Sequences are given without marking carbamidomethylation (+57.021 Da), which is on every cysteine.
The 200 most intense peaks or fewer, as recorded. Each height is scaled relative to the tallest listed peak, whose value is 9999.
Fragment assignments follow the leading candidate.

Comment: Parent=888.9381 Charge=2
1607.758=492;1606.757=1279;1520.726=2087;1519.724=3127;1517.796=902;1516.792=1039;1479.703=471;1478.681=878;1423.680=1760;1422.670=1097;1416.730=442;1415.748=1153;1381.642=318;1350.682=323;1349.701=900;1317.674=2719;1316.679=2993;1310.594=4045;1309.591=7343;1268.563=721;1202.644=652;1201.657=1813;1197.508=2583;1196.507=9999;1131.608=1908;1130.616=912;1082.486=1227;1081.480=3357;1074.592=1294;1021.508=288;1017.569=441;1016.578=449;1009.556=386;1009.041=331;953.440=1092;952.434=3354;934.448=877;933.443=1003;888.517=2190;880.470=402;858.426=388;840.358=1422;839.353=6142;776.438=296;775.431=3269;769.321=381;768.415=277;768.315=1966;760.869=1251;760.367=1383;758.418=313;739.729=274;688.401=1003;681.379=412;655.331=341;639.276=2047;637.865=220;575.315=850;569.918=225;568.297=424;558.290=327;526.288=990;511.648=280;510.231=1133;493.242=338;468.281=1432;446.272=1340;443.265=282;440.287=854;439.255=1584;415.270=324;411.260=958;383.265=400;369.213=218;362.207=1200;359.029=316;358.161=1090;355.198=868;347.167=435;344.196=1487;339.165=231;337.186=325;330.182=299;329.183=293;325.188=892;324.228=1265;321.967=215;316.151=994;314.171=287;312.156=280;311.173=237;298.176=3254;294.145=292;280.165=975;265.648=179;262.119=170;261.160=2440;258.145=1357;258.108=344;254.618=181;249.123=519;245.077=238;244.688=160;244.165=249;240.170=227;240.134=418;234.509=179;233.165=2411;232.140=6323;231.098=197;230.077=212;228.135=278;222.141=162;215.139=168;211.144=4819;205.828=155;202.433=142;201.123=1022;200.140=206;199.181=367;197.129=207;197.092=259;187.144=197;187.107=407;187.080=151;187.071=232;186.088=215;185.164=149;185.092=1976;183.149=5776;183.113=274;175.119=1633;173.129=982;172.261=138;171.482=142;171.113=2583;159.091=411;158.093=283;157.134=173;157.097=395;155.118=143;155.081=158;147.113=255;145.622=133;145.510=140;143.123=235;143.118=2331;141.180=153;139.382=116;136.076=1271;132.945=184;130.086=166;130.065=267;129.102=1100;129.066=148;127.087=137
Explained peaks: 175.119 -> y1 +R, 232.140 -> y2 +G, 347.167 -> y3 +D, 510.231 -> y4 +Y, 639.276 -> y5 +E, 768.315 -> y6 +E, 839.353 -> y7 +A, 952.434 -> y8 +L, 1081.480 -> y9 +E, 1196.507 -> y10 +D, 1309.591 -> y11 +I, 1422.670 -> y12 +I, 1519.724 -> y13 +P, 760.367 -> y13^2, 1606.757 -> y14 +S, 171.113 -> b2 +AV, 258.145 -> b3 +S, 355.198 -> b4 +P, 468.281 -> b5 +I, 1009.556 -> b10, 158.093 -> y1-NH3, 240.134 -> b3-H2O, 337.186 -> b4-H2O, 143.118 -> a2, 440.287 -> a5, 157.097 -> SP-CO internal, 183.149 -> PI-CO internal, 185.092 -> SP internal, 187.107 -> VS internal, 211.144 -> PI internal, 245.077 -> DE internal, 280.165 -> SPI-H2O internal, 298.176 -> SPI internal, 314.171 -> ELA internal, 324.228 -> PII internal, 358.161 -> IDE internal, 411.260 -> SPII internal, 439.255 -> PIID internal, 568.297 -> PIIDE internal, 681.379 -> PIIDEL internal, 136.076 -> immonium Y, 760.869 -> y13^2 isotope, 769.321 -> y6 isotope, 840.358 -> y7 isotope, 953.440 -> y8 isotope, 1082.486 -> y9 isotope, 1197.508 -> y10 isotope, 1310.594 -> y11 isotope, 1423.680 -> y12 isotope, 1520.726 -> y13 isotope, 1607.758 -> y14 isotope
Peptide call: AVSPIIDELAEEYDGR
Certainty: high
Alternative assignments: none in contention
Modified residues: none; Molecular formula: C77H121N19O29; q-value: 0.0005; From protein: Thioredoxin (Cthe_0360, A3DCB9); Position in protein: 39-54; Protein's organism: Acetivibrio thermocellus; Observed mass: 1775.862 Da

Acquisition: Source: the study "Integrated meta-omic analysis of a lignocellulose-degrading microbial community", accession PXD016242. Sample conditions: organism: SEM1b microbial consortium (Ruminiclostridium thermocellum, Coprothermobacter proteolyticus, Methanothermobacter thermautotrophicus and others); material: cells from culture; medium: spruce cellulose medium; time: 13 h. Protein cleavage by trypsin. Instrument and fragmentation method: Q Exactive, HCD.